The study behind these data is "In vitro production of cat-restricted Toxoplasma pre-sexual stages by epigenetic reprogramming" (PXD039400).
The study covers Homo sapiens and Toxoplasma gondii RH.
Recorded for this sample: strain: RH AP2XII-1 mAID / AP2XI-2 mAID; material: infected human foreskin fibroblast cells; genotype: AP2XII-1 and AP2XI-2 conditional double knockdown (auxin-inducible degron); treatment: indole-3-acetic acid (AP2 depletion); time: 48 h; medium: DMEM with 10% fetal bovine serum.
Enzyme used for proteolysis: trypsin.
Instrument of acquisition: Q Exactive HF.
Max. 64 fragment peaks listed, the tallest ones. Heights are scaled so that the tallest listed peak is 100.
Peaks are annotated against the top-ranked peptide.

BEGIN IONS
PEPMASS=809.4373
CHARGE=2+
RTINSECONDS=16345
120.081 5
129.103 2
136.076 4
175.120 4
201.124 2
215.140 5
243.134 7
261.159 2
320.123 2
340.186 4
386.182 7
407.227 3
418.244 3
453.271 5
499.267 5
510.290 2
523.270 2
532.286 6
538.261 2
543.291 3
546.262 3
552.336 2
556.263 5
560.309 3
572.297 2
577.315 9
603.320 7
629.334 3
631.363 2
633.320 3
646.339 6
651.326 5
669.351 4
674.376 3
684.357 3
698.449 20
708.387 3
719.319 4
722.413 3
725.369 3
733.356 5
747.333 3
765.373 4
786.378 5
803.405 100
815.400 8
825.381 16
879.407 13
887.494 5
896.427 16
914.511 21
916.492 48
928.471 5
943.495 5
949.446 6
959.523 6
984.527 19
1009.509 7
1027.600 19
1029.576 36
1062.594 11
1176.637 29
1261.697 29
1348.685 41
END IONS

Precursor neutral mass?
Neutral mass: 1616.860 Da; formula: (m/z − 1.00728) × 2.

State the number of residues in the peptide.
A total of 15 residues.

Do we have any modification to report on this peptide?
No modification to report.

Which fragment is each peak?
y1 +R: 175.120
y5: 577.315
y7 +PE: 803.405
y8 +L: 916.492
y9 +L: 1029.576
y10 +F: 1176.637
y11^2 +D: 646.339
y12 +G: 1348.685
y7-NH3: 786.378
internal FL: 261.159
internal GDF: 320.123
internal LPE: 340.186
internal LLPE: 453.271
imm(F): 120.081

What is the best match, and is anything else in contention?
LGVGDFLLPEASPFR (very strong)

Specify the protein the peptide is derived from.
Cap-specific mRNA (nucleoside-2'-O-)-methyltransferase 2 (BN1205_029110, B9QMY3, Toxoplasma gondii), residues 1321 to 1335.

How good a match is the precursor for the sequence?
Using the theoretical m/z of 809.4354, one obtains an error of +2.3 ppm.

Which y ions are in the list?
y1, y5, y7, y8, y9, y10, y11 and y12.

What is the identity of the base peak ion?
Identity of m/z 803.405: y7 - the last 7 residues (PEASPFR), charge 1+.